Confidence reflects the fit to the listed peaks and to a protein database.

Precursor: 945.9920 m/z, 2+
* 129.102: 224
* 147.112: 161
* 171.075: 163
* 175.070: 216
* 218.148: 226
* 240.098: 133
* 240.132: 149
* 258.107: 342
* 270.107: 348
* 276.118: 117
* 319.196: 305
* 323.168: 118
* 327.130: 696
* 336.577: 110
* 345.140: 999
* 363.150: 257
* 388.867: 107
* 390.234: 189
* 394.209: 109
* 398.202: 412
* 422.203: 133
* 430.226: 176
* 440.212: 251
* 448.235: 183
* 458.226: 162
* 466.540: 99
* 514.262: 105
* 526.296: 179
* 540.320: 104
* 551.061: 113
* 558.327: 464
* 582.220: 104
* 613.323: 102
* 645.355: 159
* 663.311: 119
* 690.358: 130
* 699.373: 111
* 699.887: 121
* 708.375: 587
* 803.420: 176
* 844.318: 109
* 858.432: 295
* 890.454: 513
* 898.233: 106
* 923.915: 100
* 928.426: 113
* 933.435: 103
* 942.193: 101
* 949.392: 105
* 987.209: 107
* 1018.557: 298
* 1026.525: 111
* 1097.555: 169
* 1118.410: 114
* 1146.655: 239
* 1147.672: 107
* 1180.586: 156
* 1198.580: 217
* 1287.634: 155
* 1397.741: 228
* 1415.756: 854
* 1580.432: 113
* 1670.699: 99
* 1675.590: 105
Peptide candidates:
* SSTSLPGDKKSGTSPAATAK (99%)
Mods: none
Molecular formula: C78H135N23O31
Monoisotopic mass: 1889.9694 Da
Mass error: +0.0 ppm
Share of listed intensity explained: 59%
What each peak is:
* 129.102: 224 [y1-H2O]
* 147.112: 161 [y1]
* 171.075: 163 [?]
* 175.070: 216 [b2]
* 218.148: 226 [y2]
* 240.098: 133 [?]
* 240.132: 149 [internal PAA]
* 258.107: 342 [b3-H2O]
* 270.107: 348 [internal PGD]
* 276.118: 117 [b3]
* 319.196: 305 [y3]
* 323.168: 118 [?]
* 327.130: 696 [?]
* 336.577: 110 [?]
* 345.140: 999 [b4-H2O]
* 363.150: 257 [b4]
* 388.867: 107 [?]
* 390.234: 189 [y4]
* 394.209: 109 [?]
* 398.202: 412 [internal PGDK]
* 422.203: 133 [?]
* 430.226: 176 [?]
* 440.212: 251 [?]
* 448.235: 183 [?]
* 458.226: 162 [b5-H2O]
* 466.540: 99 [?]
* 514.262: 105 [?]
* 526.296: 179 [internal PGDKK]
* 540.320: 104 [y6-H2O]
* 551.061: 113 [?]
* 558.327: 464 [y6]
* 582.220: 104 [?]
* 613.323: 102 [?]
* 645.355: 159 [y7]
* 663.311: 119 [?]
* 690.358: 130 [?]
* 699.373: 111 [y15-H2O^2]
* 699.887: 121 [?]
* 708.375: 587 [y15^2]
* 803.420: 176 [y9]
* 844.318: 109 [?]
* 858.432: 295 [?]
* 890.454: 513 [y10]
* 898.233: 106 [?]
* 923.915: 100 [?]
* 928.426: 113 [?]
* 933.435: 103 [?]
* 942.193: 101 [?]
* 949.392: 105 [?]
* 987.209: 107 [?]
* 1018.557: 298 [y11]
* 1026.525: 111 [?]
* 1097.555: 169 [?]
* 1118.410: 114 [?]
* 1146.655: 239 [y12]
* 1147.672: 107 [?]
* 1180.586: 156 [?]
* 1198.580: 217 [?]
* 1287.634: 155 [?]
* 1397.741: 228 [y15-H2O]
* 1415.756: 854 [y15]
* 1580.432: 113 [?]
* 1670.699: 99 [?]
* 1675.590: 105 [?]

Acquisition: Sample conditions: run type: standard. Ion dissociation was performed by HCD. Material: synthetic peptides.